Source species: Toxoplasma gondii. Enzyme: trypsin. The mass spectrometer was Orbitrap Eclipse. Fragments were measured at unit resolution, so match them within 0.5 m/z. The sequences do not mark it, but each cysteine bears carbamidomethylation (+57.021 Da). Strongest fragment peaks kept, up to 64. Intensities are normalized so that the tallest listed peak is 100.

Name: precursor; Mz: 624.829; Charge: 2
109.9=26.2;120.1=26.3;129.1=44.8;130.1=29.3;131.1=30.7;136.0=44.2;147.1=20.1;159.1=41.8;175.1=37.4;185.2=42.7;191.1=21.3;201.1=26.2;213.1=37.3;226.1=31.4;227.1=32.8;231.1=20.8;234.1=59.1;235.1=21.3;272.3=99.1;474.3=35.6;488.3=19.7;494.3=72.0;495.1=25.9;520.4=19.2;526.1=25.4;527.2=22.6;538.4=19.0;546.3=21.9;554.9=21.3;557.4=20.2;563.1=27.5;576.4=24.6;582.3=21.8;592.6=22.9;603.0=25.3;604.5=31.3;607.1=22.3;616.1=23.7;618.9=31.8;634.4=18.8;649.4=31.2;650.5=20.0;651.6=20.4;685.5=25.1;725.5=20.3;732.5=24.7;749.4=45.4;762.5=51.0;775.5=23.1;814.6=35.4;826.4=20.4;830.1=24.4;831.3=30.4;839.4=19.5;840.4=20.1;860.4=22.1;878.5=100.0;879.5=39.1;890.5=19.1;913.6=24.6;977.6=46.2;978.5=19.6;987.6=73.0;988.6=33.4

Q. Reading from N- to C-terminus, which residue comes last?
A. Lysine [K].

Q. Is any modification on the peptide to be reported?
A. Yes; oxidation on M7.

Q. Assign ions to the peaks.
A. 131.1 (a2) | 147.1 (y1) | 159.1 (b2) | 272.3 (b3) | 474.3 (y4) | 616.1 (p-H2O++) | 732.5 (y6-NH3) | 749.4 (y6) | 775.5 (b7) | 878.5 (y7) | 879.5 (y7 iso1) | 890.5 (b8) | 977.6 (y8) | 978.5 (y8 iso1)

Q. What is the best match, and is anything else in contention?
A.
  SALVEQM[Oxidation]DVLK [99%]

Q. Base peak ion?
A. That's y7 at m/z 878.5, in other words the last 7 residues (EQMDVLK), charge 1+.

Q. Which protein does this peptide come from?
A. Uncharacterized protein (TGME49_319510, A0A125YM63), residues 166 to 176.